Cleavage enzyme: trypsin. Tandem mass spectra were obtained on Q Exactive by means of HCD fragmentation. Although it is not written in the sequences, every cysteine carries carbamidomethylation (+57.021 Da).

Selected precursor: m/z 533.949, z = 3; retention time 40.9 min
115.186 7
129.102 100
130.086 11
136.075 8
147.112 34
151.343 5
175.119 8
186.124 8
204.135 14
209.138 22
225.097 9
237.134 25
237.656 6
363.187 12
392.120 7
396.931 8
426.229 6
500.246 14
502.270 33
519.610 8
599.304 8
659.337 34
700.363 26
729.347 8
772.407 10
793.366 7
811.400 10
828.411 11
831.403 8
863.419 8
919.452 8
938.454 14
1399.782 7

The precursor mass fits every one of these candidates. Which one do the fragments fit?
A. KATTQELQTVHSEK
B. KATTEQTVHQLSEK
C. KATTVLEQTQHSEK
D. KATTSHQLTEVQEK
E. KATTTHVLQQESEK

KATTQELQTVHSEK (A).

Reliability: 0.99
Interpreted peaks:
mz,ion
129.102,y1-H2O
130.086,y1-NH3
147.112,y1
363.187,y3
500.246,y4
599.304,y5
659.337,b6
700.363,y6
772.407,b7
811.400,y7-NH3
828.411,y7